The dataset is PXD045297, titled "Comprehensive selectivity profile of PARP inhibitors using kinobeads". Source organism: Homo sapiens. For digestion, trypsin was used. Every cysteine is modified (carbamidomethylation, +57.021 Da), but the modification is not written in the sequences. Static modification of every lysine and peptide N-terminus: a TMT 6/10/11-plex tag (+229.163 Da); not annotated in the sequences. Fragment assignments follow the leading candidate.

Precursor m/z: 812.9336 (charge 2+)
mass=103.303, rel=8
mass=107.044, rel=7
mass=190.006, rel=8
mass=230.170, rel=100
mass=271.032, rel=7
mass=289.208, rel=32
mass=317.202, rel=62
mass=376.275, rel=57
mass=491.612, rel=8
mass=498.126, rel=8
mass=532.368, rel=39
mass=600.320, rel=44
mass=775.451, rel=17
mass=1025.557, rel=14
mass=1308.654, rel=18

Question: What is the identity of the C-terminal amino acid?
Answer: That is lysine (K).

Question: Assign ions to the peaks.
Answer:
  230.170 cleaved tag
  317.202 b1
  376.275 y1
  600.320 b4
  532.368 y3
  289.208 a1
  1308.654 y10
  775.451 y5

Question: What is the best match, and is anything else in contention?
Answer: SPADSYNEGVK
Chance of being right: 99%

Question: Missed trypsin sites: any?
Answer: No, none.

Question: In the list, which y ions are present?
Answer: y1, y3, y5 and y10.